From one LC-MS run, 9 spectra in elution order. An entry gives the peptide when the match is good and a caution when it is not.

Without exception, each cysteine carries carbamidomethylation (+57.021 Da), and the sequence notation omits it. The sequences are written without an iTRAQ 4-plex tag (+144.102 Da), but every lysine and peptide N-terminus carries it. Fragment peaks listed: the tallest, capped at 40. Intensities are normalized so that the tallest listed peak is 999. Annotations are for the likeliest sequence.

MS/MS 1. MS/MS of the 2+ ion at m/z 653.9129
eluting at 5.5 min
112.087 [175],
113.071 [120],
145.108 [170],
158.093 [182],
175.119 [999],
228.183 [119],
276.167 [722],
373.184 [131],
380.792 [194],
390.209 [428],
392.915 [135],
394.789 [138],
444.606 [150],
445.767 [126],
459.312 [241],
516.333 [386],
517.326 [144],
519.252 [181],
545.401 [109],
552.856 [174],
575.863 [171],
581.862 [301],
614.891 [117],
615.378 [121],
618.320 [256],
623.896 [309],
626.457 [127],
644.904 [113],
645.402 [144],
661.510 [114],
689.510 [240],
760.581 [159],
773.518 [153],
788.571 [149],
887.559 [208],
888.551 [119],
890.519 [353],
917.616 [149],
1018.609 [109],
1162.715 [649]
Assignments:
- 175.119: y1
- 276.167: y2
- 390.209: y3
- 519.252: y4
- 618.320: y5
- 890.519: y6
- 445.767: y6²⁺
- 689.510: b2
- 788.571: b3
- 917.616: b4
- 459.312: b4²⁺
- 516.333: b5²⁺
- 158.093: y1-NH3
- 373.184: y3-NH3
- 661.510: a2
- 760.581: a3
- 644.904: prec-H2O²⁺
- 645.402: prec-NH3²⁺
- 112.087: imm(R-NH3)
- 145.108: whole tag
Possible identities:
1. KKVENTR (99%)

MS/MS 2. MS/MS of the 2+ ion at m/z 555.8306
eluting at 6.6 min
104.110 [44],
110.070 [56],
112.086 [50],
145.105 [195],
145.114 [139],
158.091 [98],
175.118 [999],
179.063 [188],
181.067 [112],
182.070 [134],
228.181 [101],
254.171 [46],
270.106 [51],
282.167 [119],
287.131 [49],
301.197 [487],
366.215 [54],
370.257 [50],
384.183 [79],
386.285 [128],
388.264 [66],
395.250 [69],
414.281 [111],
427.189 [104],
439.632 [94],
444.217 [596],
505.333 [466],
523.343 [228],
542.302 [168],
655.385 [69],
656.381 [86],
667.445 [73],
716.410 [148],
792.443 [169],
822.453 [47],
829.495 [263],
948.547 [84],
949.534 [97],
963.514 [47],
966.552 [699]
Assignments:
- 175.118: y1
- 444.217: y4
- 716.410: y5
- 829.495: y6
- 282.167: b1
- 395.250: b2
- 667.445: b3
- 158.091: y1-NH3
- 427.189: y4-NH3
- 254.171: a1
- 270.106: int. PGD
- 542.302: int. KPGD
- 110.070: imm(H)
- 112.086: imm(R-NH3)
Possible identities:
1. HLKPGDR (95%)

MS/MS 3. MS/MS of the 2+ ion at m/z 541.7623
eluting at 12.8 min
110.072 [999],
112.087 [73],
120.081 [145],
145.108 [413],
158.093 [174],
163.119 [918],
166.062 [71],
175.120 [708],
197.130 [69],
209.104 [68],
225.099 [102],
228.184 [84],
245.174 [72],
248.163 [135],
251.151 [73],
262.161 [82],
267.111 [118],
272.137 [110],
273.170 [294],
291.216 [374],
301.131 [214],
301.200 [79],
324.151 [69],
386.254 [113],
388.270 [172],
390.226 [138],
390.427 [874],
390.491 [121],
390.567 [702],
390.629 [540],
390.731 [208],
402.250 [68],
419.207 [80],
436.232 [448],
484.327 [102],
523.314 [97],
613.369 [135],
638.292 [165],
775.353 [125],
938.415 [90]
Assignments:
- 175.120: y1
- 436.232: y3
- 638.292: y5
- 775.353: y6
- 324.151: b4²⁺
- 158.093: y1-NH3
- 272.137: y2-NH3
- 419.207: y3-NH3
- 110.072: imm(H)
- 112.087: imm(R-NH3)
- 120.081: imm(F)
- 145.108: whole tag
Possible identities:
1. YHSDFNR (98%)

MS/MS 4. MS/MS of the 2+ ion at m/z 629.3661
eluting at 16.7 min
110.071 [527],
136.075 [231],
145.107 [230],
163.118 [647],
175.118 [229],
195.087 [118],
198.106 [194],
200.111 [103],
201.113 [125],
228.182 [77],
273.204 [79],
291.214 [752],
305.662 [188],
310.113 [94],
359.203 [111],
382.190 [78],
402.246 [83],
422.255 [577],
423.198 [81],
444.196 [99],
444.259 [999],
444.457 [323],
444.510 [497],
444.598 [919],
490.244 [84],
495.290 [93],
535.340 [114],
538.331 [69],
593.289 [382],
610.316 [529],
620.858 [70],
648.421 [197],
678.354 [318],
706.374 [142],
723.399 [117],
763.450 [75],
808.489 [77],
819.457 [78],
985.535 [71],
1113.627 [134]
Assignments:
- 291.214: y1
- 422.255: y2
- 535.340: y3
- 648.421: y4
- 763.450: y5
- 495.290: b3
- 610.316: b4
- 305.662: b4²⁺
- 723.399: b5
- 273.204: y1-H2O
- 593.289: b4-NH3
- 706.374: b5-NH3
- 819.457: b6-NH3
- 620.858: prec-NH3²⁺
- 310.113: int. GHD
- 423.198: int. GHDL
- 110.071: imm(H)
Possible identities:
1. RGHDLIMK (99%)

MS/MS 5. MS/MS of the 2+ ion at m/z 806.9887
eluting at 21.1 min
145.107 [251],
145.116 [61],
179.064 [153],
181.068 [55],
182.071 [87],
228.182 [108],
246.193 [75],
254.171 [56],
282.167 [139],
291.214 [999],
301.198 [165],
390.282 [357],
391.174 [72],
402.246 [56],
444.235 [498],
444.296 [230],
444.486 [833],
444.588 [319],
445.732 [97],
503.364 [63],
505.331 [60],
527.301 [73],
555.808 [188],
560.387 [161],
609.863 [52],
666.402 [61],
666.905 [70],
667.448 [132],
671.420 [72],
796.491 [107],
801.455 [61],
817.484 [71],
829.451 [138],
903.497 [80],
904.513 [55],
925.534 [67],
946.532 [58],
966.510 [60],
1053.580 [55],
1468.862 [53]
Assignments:
- 291.214: y1
- 390.282: y2
- 503.364: y3
- 560.387: y4
- 817.484: y6
- 946.532: y7
- 609.863: y8²⁺
- 666.402: y9²⁺
- 282.167: b1
- 667.448: b3
- 796.491: b4
- 925.534: b5
- 1053.580: b6
- 527.301: b6²⁺
- 555.808: b7²⁺
- 671.420: y5-NH3
- 254.171: a1
- 402.246: int. KE
- 666.905: y9²⁺ 13C
Possible identities:
1. HLKEEQGLVK (99%)

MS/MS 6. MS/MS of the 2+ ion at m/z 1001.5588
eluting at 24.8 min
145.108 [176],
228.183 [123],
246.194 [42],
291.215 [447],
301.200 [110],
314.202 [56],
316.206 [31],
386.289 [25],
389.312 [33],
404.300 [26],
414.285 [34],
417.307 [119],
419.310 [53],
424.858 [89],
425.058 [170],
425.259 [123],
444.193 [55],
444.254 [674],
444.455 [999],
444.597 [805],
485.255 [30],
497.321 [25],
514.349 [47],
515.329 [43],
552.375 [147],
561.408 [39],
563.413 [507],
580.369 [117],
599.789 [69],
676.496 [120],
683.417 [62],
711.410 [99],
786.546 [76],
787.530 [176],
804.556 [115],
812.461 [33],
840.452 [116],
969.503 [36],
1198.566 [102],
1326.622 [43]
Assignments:
- 291.215: y1
- 563.413: y2
- 676.496: y3
- 804.556: y4
- 417.307: b1
- 580.369: b2
- 711.410: b3
- 840.452: b4
- 969.503: b5
- 485.255: b5²⁺
- 1198.566: b7
- 599.789: b7²⁺
- 1326.622: b8
- 786.546: y4-H2O
- 787.530: y4-NH3
- 389.312: a1
- 552.375: a2
- 683.417: a3
- 812.461: a4
- 514.349: int. QLK
- 145.108: whole tag
Possible identities:
1. KYMEENDQLKK (99%)

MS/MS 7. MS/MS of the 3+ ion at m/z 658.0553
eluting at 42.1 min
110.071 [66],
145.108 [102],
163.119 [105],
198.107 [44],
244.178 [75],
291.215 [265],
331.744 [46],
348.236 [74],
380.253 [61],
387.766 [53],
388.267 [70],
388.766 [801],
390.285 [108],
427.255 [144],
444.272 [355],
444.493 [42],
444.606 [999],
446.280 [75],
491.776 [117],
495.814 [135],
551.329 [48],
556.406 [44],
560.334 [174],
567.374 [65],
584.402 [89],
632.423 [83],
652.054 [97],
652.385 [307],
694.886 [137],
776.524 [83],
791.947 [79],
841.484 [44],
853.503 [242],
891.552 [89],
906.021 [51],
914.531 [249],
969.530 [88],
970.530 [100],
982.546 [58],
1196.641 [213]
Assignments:
- 291.215: y1
- 390.285: y2
- 331.744: y3²⁺
- 776.524: y4
- 388.766: y4²⁺
- 891.552: y5
- 446.280: y5²⁺
- 495.814: y6²⁺
- 560.334: y7²⁺
- 694.886: y10²⁺
- 584.402: b4
- 853.503: b7
- 427.255: b7²⁺
- 982.546: b8
- 491.776: b8²⁺
- 1196.641: b10
- 791.947: b12²⁺
- 841.484: b13²⁺
- 380.253: y4-NH3²⁺
- 551.329: y7-H2O²⁺
- 567.374: b4-NH3
- 556.406: a4
- 652.054: prec-H2O³⁺
- 652.385: prec-NH3³⁺
- 145.108: whole tag
Possible identities:
1. RLGLPGDEVDNKVK (99%)

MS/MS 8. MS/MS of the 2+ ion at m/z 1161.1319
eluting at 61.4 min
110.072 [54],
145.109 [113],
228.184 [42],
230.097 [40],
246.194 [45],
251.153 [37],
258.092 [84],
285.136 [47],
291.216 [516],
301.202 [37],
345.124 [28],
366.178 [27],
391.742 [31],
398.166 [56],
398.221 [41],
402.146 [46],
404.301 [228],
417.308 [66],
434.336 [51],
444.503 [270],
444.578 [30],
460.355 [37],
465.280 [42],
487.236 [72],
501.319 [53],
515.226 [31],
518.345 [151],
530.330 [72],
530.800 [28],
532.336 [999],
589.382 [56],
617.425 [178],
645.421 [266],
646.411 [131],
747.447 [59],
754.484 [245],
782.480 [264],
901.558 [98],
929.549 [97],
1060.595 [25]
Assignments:
- 291.216: y1
- 404.301: y2
- 518.345: y3
- 589.382: y4
- 747.447: y6
- 417.308: b1
- 532.336: b2
- 645.421: b3
- 782.480: b4
- 929.549: b5
- 1060.595: b6
- 501.319: y3-NH3
- 617.425: a3
- 754.484: a4
- 901.558: a5
- 230.097: int. PC-CO
- 251.153: int. IH
- 258.092: int. PC
- 285.136: int. HF
- 345.124: int. PCS
- 366.178: int. DIH
- 398.221: int. IHF
- 402.146: int. PCSG
- 110.072: imm(H)
- 145.109: whole tag
Possible identities:
1. KDIHFMPCSGLTGANLK (70%)
2. KDIHFMPCSGLTGANIK (25%)

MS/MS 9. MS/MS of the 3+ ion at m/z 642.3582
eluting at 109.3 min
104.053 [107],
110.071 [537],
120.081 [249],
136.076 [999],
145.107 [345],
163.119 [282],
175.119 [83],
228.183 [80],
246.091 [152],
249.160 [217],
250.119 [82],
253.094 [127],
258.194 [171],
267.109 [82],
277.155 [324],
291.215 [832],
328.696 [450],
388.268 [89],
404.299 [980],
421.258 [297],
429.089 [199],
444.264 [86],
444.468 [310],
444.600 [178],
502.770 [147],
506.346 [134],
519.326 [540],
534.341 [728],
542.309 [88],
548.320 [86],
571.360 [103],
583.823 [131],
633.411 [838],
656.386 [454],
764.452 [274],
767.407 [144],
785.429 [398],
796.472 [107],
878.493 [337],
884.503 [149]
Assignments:
- 291.215: y1
- 404.299: y2
- 519.326: y3
- 656.386: y4
- 328.696: y4²⁺
- 785.429: y5
- 884.503: y6
- 258.194: b1
- 421.258: b2
- 534.341: b3
- 633.411: b4
- 764.452: b5
- 878.493: b6
- 506.346: a3
- 246.091: int. MN
- 249.160: int. YI-CO
- 253.094: int. HD
- 267.109: int. EH
- 277.155: int. YI
- 104.053: imm(M)
- 110.071: imm(H)
- 136.076: imm(Y)
Possible identities:
1. IYIVMNYVEHDLK (99%)

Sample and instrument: The sample analysed here came from Homo sapiens. Quantitative proteomics comparing a metastatic clone of the colorectal cancer cell line HCT116 with its non-metastatic parent clone. Samples were iTRAQ 4-plex labelled (metastatic: 116/117. iTRAQ 4-plex labelled peptides from HCT116 clones, SCX fractionation, reversed-phase LC-MS/MS on LTQ Orbitrap Velos with HCD (and CID) fragmentation. Recorded for this sample: strain: HCT116; material: cells; health: colorectal cancer; itraq mix: metastatic clone (116, 117) vs non-metastatic parent clone (114, 115). Digest: trypsin. Spectrometer: LTQ Orbitrap Velos.